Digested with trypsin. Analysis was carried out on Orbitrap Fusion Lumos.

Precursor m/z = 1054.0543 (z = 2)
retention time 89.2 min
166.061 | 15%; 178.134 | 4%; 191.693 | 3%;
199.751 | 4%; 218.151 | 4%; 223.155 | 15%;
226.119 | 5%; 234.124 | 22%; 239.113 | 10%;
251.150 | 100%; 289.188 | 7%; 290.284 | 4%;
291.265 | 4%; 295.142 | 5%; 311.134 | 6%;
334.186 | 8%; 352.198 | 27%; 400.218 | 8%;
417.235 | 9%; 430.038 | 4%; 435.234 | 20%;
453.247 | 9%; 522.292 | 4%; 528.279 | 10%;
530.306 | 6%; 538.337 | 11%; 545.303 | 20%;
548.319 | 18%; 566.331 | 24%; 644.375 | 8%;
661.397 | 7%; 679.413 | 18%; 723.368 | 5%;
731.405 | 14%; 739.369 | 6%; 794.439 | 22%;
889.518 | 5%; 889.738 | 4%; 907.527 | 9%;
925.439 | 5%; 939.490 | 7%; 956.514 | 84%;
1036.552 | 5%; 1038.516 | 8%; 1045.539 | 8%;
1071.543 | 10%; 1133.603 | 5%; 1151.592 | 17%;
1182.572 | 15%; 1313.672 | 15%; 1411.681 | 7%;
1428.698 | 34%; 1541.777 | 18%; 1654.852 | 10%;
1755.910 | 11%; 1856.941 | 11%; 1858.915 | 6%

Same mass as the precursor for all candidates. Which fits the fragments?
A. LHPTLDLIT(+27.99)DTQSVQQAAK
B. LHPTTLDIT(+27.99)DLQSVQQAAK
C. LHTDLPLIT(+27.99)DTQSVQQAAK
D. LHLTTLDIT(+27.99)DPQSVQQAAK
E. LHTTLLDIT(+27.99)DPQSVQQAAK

Select E (LHTTLLDIT(+27.99)DPQSVQQAAK). The counts of b and y ions that match are 7 for A, 7 for B, 9 for C, 18 for D and 21 for E.

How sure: 90%
Peak assignments: 218.151 y2, 289.188 y3, 545.303 y5, 644.375 y6, 731.405 y7, 956.514 y9, 1071.543 y10, 1313.672 y12, 1428.698 y13, 1541.777 y14, 1654.852 y15, 1755.910 y16, 1856.941 y17, 251.150 b2, 352.198 b3, 453.247 b4, 566.331 b5, 679.413 b6, 794.439 b7, 907.527 b8, 1151.592 b10, 400.218 y4-17, 528.279 y5-17, 939.490 y9-17, 1182.572 y11-18, 1411.681 y13-17, 334.186 b3-18, 435.234 b4-18, 548.319 b5-18, 661.397 b6-18, 889.518 b8-18, 723.368 b13-18(2+), 223.155 a2, 538.337 a5, 1045.539 prec-17(2+), 226.119 internal PQ, 239.113 internal HT